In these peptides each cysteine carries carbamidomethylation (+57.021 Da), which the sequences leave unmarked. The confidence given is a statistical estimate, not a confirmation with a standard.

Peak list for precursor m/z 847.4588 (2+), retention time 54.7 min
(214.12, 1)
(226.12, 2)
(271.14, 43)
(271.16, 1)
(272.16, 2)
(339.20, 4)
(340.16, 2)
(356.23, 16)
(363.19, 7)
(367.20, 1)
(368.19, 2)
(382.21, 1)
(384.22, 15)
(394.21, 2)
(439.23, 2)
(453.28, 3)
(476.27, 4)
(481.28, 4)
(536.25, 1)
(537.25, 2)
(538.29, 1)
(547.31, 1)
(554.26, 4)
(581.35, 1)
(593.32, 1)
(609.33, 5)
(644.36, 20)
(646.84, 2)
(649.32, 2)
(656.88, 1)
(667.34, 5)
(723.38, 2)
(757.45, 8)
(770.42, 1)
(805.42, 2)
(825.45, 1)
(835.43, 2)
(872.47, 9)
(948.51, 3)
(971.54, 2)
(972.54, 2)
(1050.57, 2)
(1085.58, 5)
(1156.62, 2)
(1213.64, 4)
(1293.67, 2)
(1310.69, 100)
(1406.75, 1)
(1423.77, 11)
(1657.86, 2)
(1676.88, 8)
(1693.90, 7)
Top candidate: GVNLPGANVDLPAVSE[Methyl]K (more likely than not)
Fragment matches:
int PGA 226.12
b3 271.14
y2-H2O 272.16
int LPGA 339.20
int PGAN 340.16
a4 356.23
b4-NH3 367.20
int NLPG 382.21
b4 384.22
int PGANV 439.23
a5 453.28
y4 476.27
b5 481.28
b6 538.29
y5 547.31
int PGANVD 554.26
b7 609.33
y6 644.36
y13-H2O++ 646.84
b8 723.38
y7 757.45
b9-NH3 805.42
y8 872.47
y9 971.54
y10 1085.58
y11 1156.62
y12 1213.64
y13-NH3 1293.67
y13 1310.69
y14-NH3 1406.75
y14 1423.77

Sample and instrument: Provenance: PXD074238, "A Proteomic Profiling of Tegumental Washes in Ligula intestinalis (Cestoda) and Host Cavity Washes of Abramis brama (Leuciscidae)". The sample: extract: PBS wash with protease inhibitors. Protein digestion was performed with trypsin. Instrument for these spectra: timsTOF Pro.